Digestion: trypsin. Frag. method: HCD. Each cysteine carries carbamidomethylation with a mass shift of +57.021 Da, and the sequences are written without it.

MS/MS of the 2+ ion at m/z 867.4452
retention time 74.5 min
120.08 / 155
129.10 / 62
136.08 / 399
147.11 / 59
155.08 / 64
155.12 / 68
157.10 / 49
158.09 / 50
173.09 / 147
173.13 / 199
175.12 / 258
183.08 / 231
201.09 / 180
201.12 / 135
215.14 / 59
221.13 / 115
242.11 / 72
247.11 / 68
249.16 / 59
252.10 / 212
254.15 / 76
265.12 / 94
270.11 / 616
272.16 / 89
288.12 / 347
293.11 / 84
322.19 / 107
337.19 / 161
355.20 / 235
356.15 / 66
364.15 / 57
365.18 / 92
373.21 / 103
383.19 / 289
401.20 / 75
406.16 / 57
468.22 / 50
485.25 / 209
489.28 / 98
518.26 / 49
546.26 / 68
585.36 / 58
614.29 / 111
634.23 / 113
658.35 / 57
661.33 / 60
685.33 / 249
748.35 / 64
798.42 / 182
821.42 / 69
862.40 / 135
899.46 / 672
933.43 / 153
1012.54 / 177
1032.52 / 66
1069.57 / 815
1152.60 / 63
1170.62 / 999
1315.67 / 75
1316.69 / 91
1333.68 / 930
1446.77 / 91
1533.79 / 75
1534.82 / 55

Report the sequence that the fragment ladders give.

The precursor at m/z 867.4452 with charge 2+ has a neutral mass of 1732.876 Da.

From the C-terminus, the y series, with water plus one proton (19.018) as its origin:
y1 175.12: +156.10 = R
y2 322.19: +147.07 = F
y3 485.25: +163.06 = Y
y4 614.29: +129.04 = E
y5 685.33: +71.04 = A
y6 798.42: +113.09 = L/I
y7 899.46: +101.04 = T
y8 1012.54: +113.08 = L/I
y9 1069.57: +57.03 = G
y10 1170.62: +101.05 = T
y11 1333.68: +163.06 = Y
y12 1446.77: +113.09 = L/I
y13 1533.79: +87.02 = S
Delta (MH+ - last y): 200.09 = tentatively A + E, order unknown

b series read N-terminus first; origin at a proton (1.007):
b2 201.09: +200.08 = tentatively A + E, order unknown
b3 288.12: +87.03 = S
b4 401.20: +113.08 = L/I

From these steps alone: [200.08 Da]SLYTGLTLAEYFR. Each L may be isoleucine.

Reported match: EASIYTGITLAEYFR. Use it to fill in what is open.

200.08: EA, 200.080 by calculation
Calculated mass 1732.867 Da; observed 1732.876 Da.

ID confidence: firm, 99%
Annotation:
175.12: y1 +R
322.19: y2 +F
485.25: y3 +Y
614.29: y4 +E
685.33: y5 +A
798.42: y6 +L
899.46: y7 +T
1012.54: y8 +I
1069.57: y9 +G
1170.62: y10 +T
1333.68: y11 +Y
1446.77: y12 +I
1533.79: y13 +S
201.09: b2 +EA
288.12: b3 +S
401.20: b4 +I
158.09: y1-NH3
468.22: y3-NH3
1152.60: y10-H2O
1315.67: y11-H2O
183.08: b2-H2O
270.11: b3-H2O
383.19: b4-H2O
546.26: b5-H2O
173.09: a2
373.21: a4
173.13: internal-SI-CO
201.12: internal-SI
215.14: internal-IT
247.11: internal-YT-H2O
254.15: internal-ASI-H2O
265.12: internal-YT
272.16: internal-ASI
293.11: internal-EY
364.15: internal-AEY
120.08: imm F
136.08: imm Y